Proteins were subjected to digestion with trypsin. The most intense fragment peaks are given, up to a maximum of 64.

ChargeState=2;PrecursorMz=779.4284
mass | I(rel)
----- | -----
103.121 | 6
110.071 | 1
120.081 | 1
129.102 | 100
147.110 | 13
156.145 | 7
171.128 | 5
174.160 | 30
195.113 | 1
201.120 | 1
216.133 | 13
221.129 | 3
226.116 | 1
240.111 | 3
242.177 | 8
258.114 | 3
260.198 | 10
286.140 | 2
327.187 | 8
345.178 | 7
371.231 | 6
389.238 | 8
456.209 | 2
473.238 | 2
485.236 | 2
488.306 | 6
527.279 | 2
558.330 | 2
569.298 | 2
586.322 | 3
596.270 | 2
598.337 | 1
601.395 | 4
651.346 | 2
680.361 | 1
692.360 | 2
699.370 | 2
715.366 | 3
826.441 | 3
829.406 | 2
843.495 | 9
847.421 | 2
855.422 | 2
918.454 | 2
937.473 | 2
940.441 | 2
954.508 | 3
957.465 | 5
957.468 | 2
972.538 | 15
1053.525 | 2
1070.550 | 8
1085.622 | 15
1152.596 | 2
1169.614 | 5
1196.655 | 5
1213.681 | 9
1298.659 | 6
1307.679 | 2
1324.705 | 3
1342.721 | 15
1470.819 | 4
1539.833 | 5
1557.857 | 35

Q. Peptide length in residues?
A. Number of residues: 13.

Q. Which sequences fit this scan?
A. SKDQLEQQLVELK, probability 0.99

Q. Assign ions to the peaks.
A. 260.198 [y2] | 389.238 [y3] | 488.306 [y4] | 601.395 [y5] | 1342.721 [y11] | 1470.819 [y12] | 216.133 [b2] | 829.406 [b7] | 957.465 [b8] | 1070.550 [b9] | 1169.614 [b10] | 1298.659 [b11] | 129.102 [y1-H2O] | 371.231 [y3-H2O] | 1324.705 [y11-H2O] | 940.441 [b8-NH3] | 1053.525 [b9-NH3] | 1152.596 [b10-NH3] | 1557.857 [p]

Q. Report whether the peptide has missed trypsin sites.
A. After K2; 1 in total.

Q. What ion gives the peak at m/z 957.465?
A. What appears at m/z 957.465 is b8, namely the first 8 residues (SKDQLEQQ), charge 1+.

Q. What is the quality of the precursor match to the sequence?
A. The theoretical value, m/z 779.4278, yields a relative error of +0.8 ppm.